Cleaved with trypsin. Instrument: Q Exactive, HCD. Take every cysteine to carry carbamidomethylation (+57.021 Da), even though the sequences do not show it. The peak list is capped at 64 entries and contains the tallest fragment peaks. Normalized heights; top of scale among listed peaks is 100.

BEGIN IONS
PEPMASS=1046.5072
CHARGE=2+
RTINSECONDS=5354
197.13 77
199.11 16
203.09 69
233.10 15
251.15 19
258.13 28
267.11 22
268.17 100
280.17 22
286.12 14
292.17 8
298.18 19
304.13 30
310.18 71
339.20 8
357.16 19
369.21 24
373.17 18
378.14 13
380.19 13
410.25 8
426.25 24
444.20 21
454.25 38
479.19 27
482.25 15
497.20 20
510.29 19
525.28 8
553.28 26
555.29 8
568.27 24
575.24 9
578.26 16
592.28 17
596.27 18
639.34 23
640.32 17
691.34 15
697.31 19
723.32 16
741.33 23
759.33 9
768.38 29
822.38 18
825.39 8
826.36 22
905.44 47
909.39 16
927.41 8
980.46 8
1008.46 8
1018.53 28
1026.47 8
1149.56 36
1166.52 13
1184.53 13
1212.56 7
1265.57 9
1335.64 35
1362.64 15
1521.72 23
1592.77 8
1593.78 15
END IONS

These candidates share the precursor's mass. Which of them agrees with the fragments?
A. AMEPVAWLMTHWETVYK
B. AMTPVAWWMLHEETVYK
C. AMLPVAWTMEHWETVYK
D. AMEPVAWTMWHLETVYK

It is B, AMTPVAWWMLHEETVYK.

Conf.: confident
Explained peaks:
203.09	b2
268.17	PVA internal
280.17	TPV-H2O internal
286.12	b3-H2O
292.17	y2-H2O
298.18	TPV internal
304.13	b3
310.18	y2
369.21	TPVA internal
380.19	LHE internal
444.20	AWW internal
454.25	PVAW internal
482.25	b5-H2O
497.20	HEET internal
510.29	y4
553.28	b6-H2O
568.27	WMLH internal
575.24	AWWM internal
639.34	y5
768.38	y6
905.44	y7
1018.53	y8
1149.56	y9
1335.64	y10
1521.72	y11
1592.77	y12
1593.78	y12 M+1